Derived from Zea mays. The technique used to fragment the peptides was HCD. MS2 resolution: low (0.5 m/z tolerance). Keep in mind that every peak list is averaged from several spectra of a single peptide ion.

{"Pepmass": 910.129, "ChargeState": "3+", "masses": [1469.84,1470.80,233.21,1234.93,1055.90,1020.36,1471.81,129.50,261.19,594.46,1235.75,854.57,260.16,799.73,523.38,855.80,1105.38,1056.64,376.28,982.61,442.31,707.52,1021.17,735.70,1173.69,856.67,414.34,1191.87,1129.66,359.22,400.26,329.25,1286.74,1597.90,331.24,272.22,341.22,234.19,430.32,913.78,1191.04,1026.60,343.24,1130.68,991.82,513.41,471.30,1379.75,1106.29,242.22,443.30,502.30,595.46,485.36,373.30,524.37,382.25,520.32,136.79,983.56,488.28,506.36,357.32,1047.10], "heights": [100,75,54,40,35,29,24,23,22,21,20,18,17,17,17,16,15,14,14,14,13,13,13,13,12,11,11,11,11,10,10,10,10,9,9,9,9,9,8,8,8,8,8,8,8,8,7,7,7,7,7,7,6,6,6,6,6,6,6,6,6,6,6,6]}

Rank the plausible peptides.
  FLSGDVAGGVDLKPNEFQFLAFGSGR - firm, 99%

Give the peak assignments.
376.28: y4, 523.38: y5, 594.46: y6, 707.52: y7, 854.57: y8, 982.61: y9, 1129.66: y10, 1469.84: y13, 735.70: y13²⁺, 1597.90: y14, 799.73: y14²⁺, 913.78: y16²⁺, 991.82: y18²⁺, 1020.36: y19²⁺, 1055.90: y20²⁺, 1105.38: y21²⁺, 1191.04: y23²⁺, 1234.93: y24²⁺, 261.19: b2, 520.32: b5, 359.22: y4-NH3, 506.36: y5-NH3, 331.24: b3-NH3, 502.30: b5-H2O, 233.21: a2, 524.37: y5 iso1, 595.46: y6 iso1, 983.56: y9 iso1, 1130.68: y10 iso1, 1470.80: y13 iso1